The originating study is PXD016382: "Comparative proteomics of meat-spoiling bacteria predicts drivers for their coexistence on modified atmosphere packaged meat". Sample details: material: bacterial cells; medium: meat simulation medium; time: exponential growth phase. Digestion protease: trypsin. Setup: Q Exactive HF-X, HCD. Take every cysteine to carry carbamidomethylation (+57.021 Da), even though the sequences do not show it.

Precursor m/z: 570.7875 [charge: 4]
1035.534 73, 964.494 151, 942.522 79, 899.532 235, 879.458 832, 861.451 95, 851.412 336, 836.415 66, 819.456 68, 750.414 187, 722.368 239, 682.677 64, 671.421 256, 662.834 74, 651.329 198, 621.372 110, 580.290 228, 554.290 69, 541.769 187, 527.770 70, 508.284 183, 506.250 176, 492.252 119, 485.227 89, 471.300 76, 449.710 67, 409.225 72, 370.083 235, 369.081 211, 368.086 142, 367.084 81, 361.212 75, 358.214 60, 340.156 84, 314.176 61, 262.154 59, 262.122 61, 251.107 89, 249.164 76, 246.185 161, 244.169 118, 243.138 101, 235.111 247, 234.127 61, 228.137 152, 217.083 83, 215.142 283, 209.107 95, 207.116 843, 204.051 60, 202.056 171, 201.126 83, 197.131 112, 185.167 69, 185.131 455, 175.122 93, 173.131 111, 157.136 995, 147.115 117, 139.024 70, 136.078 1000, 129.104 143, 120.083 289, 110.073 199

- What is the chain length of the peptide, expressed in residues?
  Residues: 21.

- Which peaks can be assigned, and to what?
  175.122 [y1], 262.154 [y2], 409.225 [y3], 580.290 [y5], 651.329 [y6], 722.368 [y7], 851.412 [y8], 964.494 [y9], 1035.534 [y10], 836.415 [y16^2], 682.677 [y19^3], 235.111 [b2], 207.116 [a2], 314.176 [internal AIE], 110.073 [immonium H], 120.083 [immonium F], 136.078 [immonium Y]

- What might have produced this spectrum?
  AYLNFGHTFGHAIEAAGNFSR, probability 99%
Another precursor seems to contribute: EIDLTVLNPK, 2+, precursor 571.34. Ions: 147.115 [y1], 243.138 [b2], 244.169 [y2], 358.214 [y3], 471.300 [y4], 671.421 [y6], 899.532 [y8]